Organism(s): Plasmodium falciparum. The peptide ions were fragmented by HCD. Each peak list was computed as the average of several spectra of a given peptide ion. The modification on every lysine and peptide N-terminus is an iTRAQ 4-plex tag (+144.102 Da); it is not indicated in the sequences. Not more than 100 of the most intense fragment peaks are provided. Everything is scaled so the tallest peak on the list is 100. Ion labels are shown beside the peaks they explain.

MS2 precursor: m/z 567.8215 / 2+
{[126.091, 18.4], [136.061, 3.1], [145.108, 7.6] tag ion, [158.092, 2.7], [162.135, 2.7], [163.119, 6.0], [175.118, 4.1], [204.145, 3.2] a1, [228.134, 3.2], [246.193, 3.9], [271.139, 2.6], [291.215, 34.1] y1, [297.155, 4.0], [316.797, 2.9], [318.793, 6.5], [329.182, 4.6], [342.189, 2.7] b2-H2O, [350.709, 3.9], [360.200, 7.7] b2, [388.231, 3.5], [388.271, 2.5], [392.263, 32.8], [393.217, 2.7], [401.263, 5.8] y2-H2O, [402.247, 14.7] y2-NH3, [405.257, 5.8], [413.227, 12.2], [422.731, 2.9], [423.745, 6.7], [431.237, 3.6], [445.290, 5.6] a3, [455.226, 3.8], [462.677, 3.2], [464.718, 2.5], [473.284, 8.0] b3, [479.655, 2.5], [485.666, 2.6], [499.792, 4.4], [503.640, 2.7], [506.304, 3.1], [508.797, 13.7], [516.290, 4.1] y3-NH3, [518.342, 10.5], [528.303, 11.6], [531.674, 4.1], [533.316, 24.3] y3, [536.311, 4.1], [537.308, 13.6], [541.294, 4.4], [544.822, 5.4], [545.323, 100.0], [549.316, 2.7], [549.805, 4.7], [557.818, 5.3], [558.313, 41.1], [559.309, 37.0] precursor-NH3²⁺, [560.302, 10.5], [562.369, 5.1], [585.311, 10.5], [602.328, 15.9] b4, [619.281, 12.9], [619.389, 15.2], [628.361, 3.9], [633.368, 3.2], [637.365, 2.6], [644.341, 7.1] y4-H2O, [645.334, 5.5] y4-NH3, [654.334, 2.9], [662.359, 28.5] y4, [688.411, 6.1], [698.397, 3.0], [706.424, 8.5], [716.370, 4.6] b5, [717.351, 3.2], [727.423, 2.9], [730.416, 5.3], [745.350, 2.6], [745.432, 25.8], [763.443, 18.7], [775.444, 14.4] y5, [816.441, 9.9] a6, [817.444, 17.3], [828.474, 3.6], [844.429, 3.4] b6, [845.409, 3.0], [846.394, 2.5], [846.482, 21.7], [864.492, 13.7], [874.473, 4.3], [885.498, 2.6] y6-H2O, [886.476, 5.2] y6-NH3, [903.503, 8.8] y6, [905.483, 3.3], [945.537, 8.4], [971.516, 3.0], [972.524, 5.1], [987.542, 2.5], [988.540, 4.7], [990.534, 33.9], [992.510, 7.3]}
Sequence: SQLENQK - almost certain
Modified residues: only the fixed ones; Formula: C42[13C]6H83N13[15N]2O16; Calculated mass: 1133.6284 Da; Bond coverage: 6 of 6